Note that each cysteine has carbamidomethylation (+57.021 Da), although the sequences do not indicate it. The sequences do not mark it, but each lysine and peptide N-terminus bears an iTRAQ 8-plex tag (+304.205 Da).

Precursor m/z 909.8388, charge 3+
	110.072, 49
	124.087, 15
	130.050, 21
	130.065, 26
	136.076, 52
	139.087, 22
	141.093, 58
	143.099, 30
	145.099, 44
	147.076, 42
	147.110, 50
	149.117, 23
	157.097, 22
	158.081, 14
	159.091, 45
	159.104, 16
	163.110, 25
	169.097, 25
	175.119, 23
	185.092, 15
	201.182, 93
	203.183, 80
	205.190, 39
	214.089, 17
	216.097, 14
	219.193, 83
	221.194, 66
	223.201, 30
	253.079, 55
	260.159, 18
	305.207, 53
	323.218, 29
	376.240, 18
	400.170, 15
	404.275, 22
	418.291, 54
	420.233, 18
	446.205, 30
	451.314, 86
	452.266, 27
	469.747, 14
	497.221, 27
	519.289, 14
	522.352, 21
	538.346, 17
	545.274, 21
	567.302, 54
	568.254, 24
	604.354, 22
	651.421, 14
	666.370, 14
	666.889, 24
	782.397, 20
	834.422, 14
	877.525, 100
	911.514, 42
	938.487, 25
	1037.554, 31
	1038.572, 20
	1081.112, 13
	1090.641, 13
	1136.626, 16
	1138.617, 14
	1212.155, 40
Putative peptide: FDVSSVVEVELPERTEVGK (probable)
PTMs: only the fixed ones
Molecular formula: C107[13C]14H199N29[15N]2O39
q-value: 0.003
Organism: Penaeus vannamei
Observed mass: 2726.495 Da
Order not shown by the fragments: S4-V7, E8-E10, L11-G18
Annotated peaks: 451.314 [y1]; 567.302 [b2]; 666.370 [b3]; 666.889 [y9++]; 1038.572 [b7]; 1081.112 [y17++]; 1138.617 [y18++]

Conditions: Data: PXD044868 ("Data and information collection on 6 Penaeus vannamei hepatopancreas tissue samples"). The material is from Penaeus vannamei. Sample conditions: material: hepatopancreas; treatment: white spot syndrome virus infection; time: 12 h post infection. Proteolysis was carried out with trypsin. The mass spectrometer was Q Exactive HF.